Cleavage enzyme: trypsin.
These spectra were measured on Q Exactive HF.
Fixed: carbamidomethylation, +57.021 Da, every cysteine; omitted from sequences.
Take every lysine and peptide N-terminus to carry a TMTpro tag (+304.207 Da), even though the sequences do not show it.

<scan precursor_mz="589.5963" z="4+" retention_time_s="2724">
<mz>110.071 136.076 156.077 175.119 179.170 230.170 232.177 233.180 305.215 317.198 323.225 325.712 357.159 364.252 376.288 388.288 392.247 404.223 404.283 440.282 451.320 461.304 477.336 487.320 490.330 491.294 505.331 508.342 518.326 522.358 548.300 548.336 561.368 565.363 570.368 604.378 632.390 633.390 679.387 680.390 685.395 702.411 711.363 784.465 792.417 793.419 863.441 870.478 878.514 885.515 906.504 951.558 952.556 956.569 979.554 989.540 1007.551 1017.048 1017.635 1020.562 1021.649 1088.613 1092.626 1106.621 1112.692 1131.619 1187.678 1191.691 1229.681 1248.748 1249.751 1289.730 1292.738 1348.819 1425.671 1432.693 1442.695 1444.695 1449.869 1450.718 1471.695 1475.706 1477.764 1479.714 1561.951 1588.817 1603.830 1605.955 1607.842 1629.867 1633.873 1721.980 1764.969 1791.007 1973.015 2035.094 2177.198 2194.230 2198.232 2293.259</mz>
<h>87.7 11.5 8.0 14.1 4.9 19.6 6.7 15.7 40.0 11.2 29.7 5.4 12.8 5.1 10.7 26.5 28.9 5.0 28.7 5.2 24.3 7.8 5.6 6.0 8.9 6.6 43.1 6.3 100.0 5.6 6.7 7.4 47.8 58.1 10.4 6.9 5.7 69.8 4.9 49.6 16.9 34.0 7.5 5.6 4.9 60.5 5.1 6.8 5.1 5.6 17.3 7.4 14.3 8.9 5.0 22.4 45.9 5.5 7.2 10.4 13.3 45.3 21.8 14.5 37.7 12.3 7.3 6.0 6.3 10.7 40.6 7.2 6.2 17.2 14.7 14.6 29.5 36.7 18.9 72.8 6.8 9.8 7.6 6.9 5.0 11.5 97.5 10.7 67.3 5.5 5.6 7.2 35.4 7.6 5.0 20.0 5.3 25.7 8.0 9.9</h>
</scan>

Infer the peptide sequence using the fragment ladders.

The precursor, m/z 589.5963 with charge state 4+, has neutral mass 2354.356 Da.

From a start of water plus a proton (19.018), the y ions read from the C-terminal end:
y1 451.320: +432.302 = K(+304.21)
y2 508.342: +57.022 = G
y3 565.363: +57.021 = G
y4 680.390: +115.027 = a gap consistent with D
y5 1112.692: +432.302 = K(+304.21)
y6 1249.751: +137.059 = H
y7 1348.819: +99.068 = V
y8 1449.869: +101.050 = T
The whole peptide (MH+) lies 905.49 above the last y ion, matching a gap, left open

b-ion series, N-terminus onward, starting at 1.007 (a proton):
b1 392.247: +391.240 = S with the terminal +304.21
b2 505.331: +113.084 = L/I
b3 633.390: +128.059 = Q
b4 793.419: +160.029 = C(+57.02)
b5 906.504: +113.085 = L/I
b6 1007.551: +101.047 = T
b7 1106.621: +99.070 = V
b? 1791.007: +684.386 = a gap, left open
Taking water and the last b ion from MH+ leaves 546.35 = a gap that could be K(+304.21) + N

From these steps alone: SLQCLTVHK<115.027>GGK. L = Leu or Ile.

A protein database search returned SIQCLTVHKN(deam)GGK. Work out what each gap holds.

The gap of 115.027 is N(deam), calculated 115.027.
Peptide mass: 2354.356 Da (calculated).

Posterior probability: 99%
Matched peaks: 110.071 [imm H] | 305.215 [cleaved tag] | 364.252 [a1+] | 392.247 [b1+] | 451.320 [y1+] | 477.336 [a2+] | 487.320 [b2-H2O+] | 490.330 [y2-H2O+] | 505.331 [b2+] | 508.342 [y2+] | 548.336 [y3-NH3+] | 565.363 [y3+] | 633.390 [b3+] | 680.390 [y4+] | 685.395 [int(HKN(deam))] | 784.465 [int(VHKN(deam))] | 793.419 [b4+] | 878.514 [a5+] | 906.504 [b5+] | 979.554 [a6+] | 989.540 [b6-H2O+] | 1007.551 [b6+] | 1088.613 [b7-H2O+] | 1106.621 [b7+] | 1112.692 [y5+] | 1249.751 [y6+] | 1348.819 [y7+] | 1449.869 [y8+] | 1791.007 [b10+]